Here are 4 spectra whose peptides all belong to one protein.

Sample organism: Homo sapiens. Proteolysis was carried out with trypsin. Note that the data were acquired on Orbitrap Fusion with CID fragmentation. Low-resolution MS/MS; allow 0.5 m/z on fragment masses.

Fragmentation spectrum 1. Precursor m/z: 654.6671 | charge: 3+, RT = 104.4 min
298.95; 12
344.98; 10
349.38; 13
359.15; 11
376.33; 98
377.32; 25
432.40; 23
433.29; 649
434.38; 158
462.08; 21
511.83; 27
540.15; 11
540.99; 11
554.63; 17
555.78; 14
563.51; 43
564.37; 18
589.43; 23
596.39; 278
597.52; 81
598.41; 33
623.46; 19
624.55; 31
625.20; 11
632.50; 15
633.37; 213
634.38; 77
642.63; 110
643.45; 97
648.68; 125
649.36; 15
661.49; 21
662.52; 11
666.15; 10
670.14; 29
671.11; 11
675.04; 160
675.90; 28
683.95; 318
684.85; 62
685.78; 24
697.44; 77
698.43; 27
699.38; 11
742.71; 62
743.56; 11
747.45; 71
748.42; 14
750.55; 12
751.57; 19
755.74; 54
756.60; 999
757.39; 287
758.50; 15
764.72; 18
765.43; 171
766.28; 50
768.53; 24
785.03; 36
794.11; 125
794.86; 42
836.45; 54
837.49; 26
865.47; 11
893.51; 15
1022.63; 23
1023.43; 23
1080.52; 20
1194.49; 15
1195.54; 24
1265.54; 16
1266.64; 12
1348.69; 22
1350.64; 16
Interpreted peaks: 376.33 = y(1) | 433.29 = y(2) | 596.39 = y(3) | 697.44 = y(4) | 768.53 = y(5) | 563.51 = b(3) | 836.45 = b(6) | 893.51 = b(7) | 1022.63 = b(8) | 511.83 = b(8)++ | 633.37 = b(11)++ | 683.95 = b(12)++ | 765.43 = b(13)++ | 794.11 = b(14)++ | 1348.69 = b(12)-H2O | 675.04 = b(12)-H2O++ | 756.60 = b(13)-H2O++ | 648.68 = precursor-H2O+++ | 434.38 = y(2) M+1 | 564.37 = b(3) M+1 | 597.52 = y(3) M+1 | 698.43 = y(4) M+1 | 837.49 = b(6) M+1
Proposed peptides:
1) [TMT6plex]-FSVSGEGEGDATYGK[TMT6plex] (99%)

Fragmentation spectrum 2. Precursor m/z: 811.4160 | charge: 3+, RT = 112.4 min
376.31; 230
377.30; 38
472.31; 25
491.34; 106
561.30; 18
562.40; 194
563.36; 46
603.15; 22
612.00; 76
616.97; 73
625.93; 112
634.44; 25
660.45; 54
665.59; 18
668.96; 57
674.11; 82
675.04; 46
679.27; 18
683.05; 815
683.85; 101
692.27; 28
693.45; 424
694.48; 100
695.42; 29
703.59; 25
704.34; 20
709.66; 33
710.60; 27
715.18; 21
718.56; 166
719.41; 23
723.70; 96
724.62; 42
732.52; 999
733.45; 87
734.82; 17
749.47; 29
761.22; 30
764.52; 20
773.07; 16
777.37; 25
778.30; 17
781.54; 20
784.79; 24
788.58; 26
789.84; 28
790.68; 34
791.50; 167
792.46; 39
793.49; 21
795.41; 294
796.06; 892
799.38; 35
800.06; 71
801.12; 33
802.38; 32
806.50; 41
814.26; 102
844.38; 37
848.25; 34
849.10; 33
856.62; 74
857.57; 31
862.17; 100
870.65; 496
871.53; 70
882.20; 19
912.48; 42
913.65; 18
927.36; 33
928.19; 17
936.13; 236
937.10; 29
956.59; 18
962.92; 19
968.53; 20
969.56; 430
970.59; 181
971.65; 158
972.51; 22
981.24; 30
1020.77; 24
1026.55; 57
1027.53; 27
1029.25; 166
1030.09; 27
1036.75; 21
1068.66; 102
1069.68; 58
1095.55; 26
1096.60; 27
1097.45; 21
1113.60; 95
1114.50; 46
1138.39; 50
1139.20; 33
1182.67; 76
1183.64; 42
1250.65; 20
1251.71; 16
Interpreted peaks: 376.31 = y(1) | 491.34 = y(2) | 562.40 = y(3) | 693.45 = y(4) | 806.50 = y(5) | 969.56 = y(6) | 1068.66 = y(7) | 1182.67 = y(8) | 660.45 = y(9)++ | 472.31 = b(2) | 749.47 = b(4) | 912.48 = b(5) | 1026.55 = b(6) | 1113.60 = b(7) | 1250.65 = b(8) | 625.93 = b(8)++ | 683.05 = b(9)++ | 732.52 = b(10)++ | 814.26 = b(11)++ | 870.65 = b(12)++ | 936.13 = b(13)++ | 1029.25 = b(15)++ | 1095.55 = b(7)-H2O | 1096.60 = b(7)-NH3 | 674.11 = b(9)-H2O++ | 377.30 = y(1) M+1 | 563.36 = y(3) M+1 | 694.48 = y(4) M+1 | 913.65 = b(5) M+1 | 970.59 = y(6) M+1 | 1027.53 = b(6) M+1 | 1069.68 = y(7) M+1 | 1097.45 = b(7)-NH3 M+1 | 1114.50 = b(7) M+1 | 1183.64 = y(8) M+1 | 1251.71 = b(8) M+1
Proposed peptides:
1) [TMT6plex]-LEYNYNSHNVYIMADK[TMT6plex] (99%)

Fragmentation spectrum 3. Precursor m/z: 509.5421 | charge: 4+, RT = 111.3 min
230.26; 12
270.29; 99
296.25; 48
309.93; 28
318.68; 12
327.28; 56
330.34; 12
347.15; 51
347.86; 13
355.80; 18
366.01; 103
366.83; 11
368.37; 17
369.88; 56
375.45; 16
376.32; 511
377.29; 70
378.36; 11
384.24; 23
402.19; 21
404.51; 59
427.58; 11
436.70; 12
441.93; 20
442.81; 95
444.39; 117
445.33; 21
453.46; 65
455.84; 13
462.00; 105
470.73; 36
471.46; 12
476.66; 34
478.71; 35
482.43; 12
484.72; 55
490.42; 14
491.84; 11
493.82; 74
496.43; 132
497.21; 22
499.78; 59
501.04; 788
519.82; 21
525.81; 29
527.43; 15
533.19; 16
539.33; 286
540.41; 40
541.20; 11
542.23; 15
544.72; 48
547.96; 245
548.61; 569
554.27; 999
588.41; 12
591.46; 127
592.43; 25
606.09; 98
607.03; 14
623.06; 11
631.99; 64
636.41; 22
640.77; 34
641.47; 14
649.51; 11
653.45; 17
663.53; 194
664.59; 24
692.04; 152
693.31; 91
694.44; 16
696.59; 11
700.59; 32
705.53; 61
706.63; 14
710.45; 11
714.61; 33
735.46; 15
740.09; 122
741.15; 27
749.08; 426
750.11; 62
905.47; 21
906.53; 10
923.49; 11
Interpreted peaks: 376.32 = y(1) | 539.33 = y(2) | 270.29 = y(2)++ | 444.39 = b(2) | 591.46 = b(3) | 548.61 = b(5)++ | 606.09 = b(6)++ | 663.53 = b(7)++ | 692.04 = b(8)++ | 749.08 = b(9)++ | 636.41 = y(3)-NH3 | 693.31 = y(4)-NH3 | 462.00 = y(6)-H2O++ | 740.09 = b(9)-H2O++ | 377.29 = y(1) M+1 | 445.33 = b(2) M+1 | 540.41 = y(2) M+1 | 592.43 = b(3) M+1 | 694.44 = y(4)-NH3 M+1
Proposed peptides:
1) [TMT6plex]-TIFFK[TMT6plex]DDGNYK[TMT6plex] (99%)

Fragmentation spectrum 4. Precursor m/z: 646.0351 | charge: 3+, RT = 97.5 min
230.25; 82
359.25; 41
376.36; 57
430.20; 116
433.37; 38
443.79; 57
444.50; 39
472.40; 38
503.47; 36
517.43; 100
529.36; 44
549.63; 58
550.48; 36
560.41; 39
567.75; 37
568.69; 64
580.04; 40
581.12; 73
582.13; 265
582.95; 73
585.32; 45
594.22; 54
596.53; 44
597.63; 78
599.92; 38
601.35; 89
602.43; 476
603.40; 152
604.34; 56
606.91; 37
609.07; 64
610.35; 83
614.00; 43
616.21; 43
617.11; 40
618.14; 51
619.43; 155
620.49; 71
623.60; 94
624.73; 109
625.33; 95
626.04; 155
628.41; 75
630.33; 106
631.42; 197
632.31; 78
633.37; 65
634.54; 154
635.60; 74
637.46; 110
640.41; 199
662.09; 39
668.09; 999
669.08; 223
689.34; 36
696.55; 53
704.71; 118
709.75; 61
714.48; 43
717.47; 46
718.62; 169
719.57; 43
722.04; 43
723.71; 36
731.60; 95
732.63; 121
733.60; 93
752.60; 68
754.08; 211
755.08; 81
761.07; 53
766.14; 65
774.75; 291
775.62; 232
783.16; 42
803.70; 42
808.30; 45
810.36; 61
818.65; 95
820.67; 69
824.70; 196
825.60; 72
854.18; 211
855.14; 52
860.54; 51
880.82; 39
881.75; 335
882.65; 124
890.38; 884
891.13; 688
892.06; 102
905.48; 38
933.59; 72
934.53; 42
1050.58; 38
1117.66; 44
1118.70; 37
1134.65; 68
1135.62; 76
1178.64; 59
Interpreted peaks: 602.43 = y(5) | 717.47 = y(6) | 359.25 = y(6)++ | 1050.58 = y(9) | 704.71 = y(10)++ | 754.08 = y(11)++ | 818.65 = y(12)++ | 430.20 = b(2) | 529.36 = b(3) | 582.13 = b(6)++ | 610.35 = b(7)++ | 668.09 = b(8)++ | 718.62 = b(9)++ | 824.70 = b(11)++ | 881.75 = b(12)++ | 517.43 = b(5)++ or y(9)-NH3++ | 640.41 = precursor-H2O+++ | 603.40 = y(5) M+1
Proposed peptides:
1) [TMT6plex]-AEVK[TMT6plex]FEGDTLVNR (99%)

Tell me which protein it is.
Green fluorescent protein (GFP, P42212, Aequorea victoria).

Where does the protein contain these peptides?
FSVSGEGEGDATYGK (27-41), TIFFKDDGNYK (97-107), AEVKFEGDTLVNR (110-122), LEYNYNSHNVYIMADK (141-156).

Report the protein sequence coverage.
55 of 238 residues, which is 23%.